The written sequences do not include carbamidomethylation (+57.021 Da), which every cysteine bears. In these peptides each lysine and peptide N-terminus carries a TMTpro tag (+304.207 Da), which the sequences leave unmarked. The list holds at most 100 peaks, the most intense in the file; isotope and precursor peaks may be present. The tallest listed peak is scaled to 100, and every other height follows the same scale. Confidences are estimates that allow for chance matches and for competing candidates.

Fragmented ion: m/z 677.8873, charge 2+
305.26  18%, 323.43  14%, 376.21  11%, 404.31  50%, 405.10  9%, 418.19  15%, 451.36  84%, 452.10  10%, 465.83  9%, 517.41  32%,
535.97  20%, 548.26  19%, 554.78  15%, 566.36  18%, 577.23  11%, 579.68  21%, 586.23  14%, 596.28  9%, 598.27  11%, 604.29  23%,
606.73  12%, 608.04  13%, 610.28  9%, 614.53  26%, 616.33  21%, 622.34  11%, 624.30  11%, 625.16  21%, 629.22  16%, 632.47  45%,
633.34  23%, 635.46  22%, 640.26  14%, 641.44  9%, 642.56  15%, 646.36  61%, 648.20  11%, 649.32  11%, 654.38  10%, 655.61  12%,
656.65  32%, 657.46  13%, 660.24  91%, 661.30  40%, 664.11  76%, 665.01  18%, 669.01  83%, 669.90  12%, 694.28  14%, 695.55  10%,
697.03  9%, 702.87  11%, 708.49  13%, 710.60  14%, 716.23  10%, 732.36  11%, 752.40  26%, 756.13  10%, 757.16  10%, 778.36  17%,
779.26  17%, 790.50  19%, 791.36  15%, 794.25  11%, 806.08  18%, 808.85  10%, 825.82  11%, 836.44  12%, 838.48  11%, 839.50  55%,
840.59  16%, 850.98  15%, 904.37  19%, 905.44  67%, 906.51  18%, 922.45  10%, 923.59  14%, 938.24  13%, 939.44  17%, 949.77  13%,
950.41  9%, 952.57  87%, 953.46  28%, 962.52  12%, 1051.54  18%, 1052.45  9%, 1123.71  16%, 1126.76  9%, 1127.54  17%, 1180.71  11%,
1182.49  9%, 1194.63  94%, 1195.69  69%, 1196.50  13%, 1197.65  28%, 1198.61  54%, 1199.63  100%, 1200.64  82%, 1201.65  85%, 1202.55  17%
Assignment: VLFSGEVSGR (highly likely, 90%)
Calculated mass: 1353.7577 Da | Error: +1.7 ppm | Protein match: WD repeat-containing protein 72 (WDR72, Q3MJ13) | Location: 339-348 | Precursor neutral mass: 1353.760 Da
Ions assigned: 418.19 (y4), 604.29 (y6), 838.48 (y8), 404.31 (b1), 517.41 (b2), 1123.71 (b8), 1180.71 (b9), 646.36 (b3-H2O), 790.50 (b5-H2O), 376.21 (a1), 669.01 (parent-H2O^2+)

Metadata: The sample was sourced from Homo sapiens. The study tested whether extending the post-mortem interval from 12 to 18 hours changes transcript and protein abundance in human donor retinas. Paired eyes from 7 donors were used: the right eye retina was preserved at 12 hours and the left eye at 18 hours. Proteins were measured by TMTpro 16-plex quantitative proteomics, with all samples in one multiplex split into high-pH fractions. Sample conditions: material: retina (macular punch inferior to fovea); mixed in multiplex: post-mortem interval 12 h and 18 h, 7 donors; fraction: high pH fraction 34% acetonitrile. The peptides come from proteins digested with trypsin. Measured on Orbitrap Eclipse (CID). Fragment m/z values are accurate only to about 0.5.